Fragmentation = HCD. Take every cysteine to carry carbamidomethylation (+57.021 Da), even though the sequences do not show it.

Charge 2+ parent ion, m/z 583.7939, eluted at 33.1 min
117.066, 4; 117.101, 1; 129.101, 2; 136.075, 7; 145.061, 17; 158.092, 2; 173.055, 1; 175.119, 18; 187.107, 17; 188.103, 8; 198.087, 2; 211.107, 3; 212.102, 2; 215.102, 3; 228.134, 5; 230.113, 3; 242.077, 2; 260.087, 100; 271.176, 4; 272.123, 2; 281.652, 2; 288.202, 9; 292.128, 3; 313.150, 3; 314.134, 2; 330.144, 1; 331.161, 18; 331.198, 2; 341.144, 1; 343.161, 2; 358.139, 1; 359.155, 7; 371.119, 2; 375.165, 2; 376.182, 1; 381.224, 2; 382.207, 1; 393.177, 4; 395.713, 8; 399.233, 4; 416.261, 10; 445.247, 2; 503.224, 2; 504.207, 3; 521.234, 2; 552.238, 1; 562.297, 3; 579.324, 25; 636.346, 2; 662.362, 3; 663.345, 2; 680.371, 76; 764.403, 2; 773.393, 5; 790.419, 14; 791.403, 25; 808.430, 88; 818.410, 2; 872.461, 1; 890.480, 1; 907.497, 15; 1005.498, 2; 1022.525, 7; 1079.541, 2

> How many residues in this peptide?
It has 10 residues.

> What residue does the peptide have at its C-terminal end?
The residue is arginine (R).

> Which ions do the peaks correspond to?
175.119 = y1, 288.202 = y2, 416.261 = y3, 579.324 = y4, 680.371 = y5, 808.430 = y6, 907.497 = y7, 1022.525 = y8, 1079.541 = y9, 145.061 = b2, 260.087 = b3, 359.155 = b4, 158.092 = y1-NH3, 271.176 = y2-NH3, 399.233 = y3-NH3, 562.297 = y4-NH3, 662.362 = y5-H2O, 663.345 = y5-NH3, 790.419 = y6-H2O, 791.403 = y6-NH3, 395.713 = y6-H2O^2+, 445.247 = y7-H2O^2+, 1005.498 = y8-NH3, 242.077 = b3-H2O, 341.144 = b4-H2O, 117.066 = a2, 331.161 = a4, 173.055 = internal GD, 187.107 = internal DV-CO, 212.102 = internal QT-H2O, 215.102 = internal DV, 228.134 = internal VQ, 230.113 = internal QT, 272.123 = internal GDV, 292.128 = internal YQ, 343.161 = internal DVQ, 375.165 = internal QTY-H2O, 393.177 = internal QTY, 521.234 = internal QTYQ, 136.075 = Imm-Y

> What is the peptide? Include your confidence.
SGDVQTYQIR (almost certain)

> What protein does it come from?
Cyclic AMP-responsive element-binding protein 1 (CREB1, P16220), residues 232 to 241.